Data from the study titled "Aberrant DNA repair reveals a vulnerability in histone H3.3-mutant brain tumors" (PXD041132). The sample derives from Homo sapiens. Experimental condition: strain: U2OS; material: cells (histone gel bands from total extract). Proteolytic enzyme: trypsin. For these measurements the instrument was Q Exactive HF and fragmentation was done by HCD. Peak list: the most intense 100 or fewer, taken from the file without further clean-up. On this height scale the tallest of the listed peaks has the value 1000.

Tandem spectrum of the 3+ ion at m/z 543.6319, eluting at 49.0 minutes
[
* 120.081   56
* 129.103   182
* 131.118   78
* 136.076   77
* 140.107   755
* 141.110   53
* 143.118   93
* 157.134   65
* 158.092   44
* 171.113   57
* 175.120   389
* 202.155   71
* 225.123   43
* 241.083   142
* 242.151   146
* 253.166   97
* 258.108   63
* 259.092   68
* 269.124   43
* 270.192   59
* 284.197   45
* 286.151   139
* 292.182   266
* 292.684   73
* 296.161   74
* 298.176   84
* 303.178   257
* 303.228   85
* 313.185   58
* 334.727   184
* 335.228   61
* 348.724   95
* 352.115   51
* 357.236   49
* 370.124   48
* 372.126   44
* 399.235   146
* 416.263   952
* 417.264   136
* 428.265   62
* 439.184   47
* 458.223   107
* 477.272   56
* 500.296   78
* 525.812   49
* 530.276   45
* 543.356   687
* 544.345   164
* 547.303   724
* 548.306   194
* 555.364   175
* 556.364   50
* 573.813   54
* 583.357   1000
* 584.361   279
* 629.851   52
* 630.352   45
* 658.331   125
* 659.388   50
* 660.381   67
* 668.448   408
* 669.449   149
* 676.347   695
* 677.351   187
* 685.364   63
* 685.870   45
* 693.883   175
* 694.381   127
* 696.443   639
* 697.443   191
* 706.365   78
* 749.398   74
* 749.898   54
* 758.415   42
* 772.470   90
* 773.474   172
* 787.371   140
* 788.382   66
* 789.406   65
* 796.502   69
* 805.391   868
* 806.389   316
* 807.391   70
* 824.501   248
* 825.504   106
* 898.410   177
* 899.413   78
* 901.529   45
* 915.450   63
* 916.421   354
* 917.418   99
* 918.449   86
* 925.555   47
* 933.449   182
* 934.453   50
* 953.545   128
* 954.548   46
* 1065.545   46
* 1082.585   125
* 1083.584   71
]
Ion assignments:
ion	m/z
y1 +R	175.120
y2 +Q	303.178
y3 +L	416.263
y4 +M	547.303
y5 +E	676.347
y6 +E	805.391
y7 +Q	933.449
b2 +LR	270.192
b3 +E	399.235
b4 +K(+56.03)	583.357
b4++	292.182
b5 +L	696.443
b5++	348.724
b6 +Q	824.501
b7 +E	953.545
b7++	477.272
b8 +E	1082.585
y1-NH3	158.092
y2-NH3	286.151
y4-NH3	530.276
y5-H2O	658.331
y7-NH3	916.421
y7-H2O++	458.223
y11-H2O++	749.398
b2-NH3	253.166
a4	555.364
a5	668.448
a6	796.502
a7	925.555
int. EE-H2O	241.083
int. LQ	242.151
int. QE	258.108
int. EE	259.092
b4++ M+1	292.684
y3 M+1	417.264
y4 M+1	548.306
a4 M+1	556.364
b4 M+1	584.361
a5 M+1	669.449
y5 M+1	677.351
b5 M+1	697.443
y11-H2O++ M+1	749.898
y6 M+1	806.389
y6 M+2	807.391
b6 M+1	825.504
y7-NH3 M+1	917.418
y7 M+1	934.453
b7 M+1	954.548
b8 M+1	1083.584
Best match: LREK(+56.03)LQEEMLQR - 90%
Elemental formula: C69H121N21O22S | Error: +1.4 ppm | Bonds covered: 10 of 11 | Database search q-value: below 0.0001 | Protein match: Vimentin (VIM, P08670) | Stretches of unproven order: L1-R2